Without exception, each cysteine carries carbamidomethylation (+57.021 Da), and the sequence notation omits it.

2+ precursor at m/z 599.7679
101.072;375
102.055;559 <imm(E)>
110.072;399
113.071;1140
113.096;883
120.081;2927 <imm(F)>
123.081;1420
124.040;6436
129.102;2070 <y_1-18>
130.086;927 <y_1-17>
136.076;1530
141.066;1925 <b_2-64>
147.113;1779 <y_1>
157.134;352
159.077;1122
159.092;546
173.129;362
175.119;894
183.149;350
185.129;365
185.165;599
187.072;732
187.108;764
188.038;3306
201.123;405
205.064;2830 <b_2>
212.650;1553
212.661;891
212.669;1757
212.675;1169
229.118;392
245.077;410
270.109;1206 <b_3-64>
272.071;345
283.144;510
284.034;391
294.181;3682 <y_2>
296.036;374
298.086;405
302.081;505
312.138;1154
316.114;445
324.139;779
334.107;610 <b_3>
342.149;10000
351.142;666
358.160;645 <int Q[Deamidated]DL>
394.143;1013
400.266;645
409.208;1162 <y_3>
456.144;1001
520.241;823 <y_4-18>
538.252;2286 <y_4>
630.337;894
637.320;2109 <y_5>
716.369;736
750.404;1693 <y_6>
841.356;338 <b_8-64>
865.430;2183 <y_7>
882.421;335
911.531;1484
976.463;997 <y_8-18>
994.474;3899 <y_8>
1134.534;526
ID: GM[Oxidation]Q[Deamidated]DLVEDFK (confidence 99%)
Mods: oxidation on M2 and deamidation on Q3
Molecular formula: C51H79N11O20S
Precursor error: -0.9 ppm
Bonds covered: 8 of 9
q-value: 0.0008
Source protein: Keratin, type II cytoskeletal 6A (KRT6A, P02538)
Location: 241-250
Neutral mass: 1197.521 Da

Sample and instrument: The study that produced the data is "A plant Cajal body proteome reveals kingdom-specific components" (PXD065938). Organism(s): Nicotiana benthamiana. The study isolates plant Cajal bodies from Nicotiana benthamiana leaves by fluorescence-activated nuclei and particle sorting of coilin-GFP-labelled particles and profiles them by label-free proteomics against nuclear input and negative-control samples. TurboID proximity labelling with Cajal body proteins as baits, against free TurboID, complements the isolated proteome. The deposited runs are search-engine peak list partitions, each pooling spectra from all samples of one experiment. The proteins underwent trypsin digestion. The software merged each recognised isotope cluster into one peak at charge 1.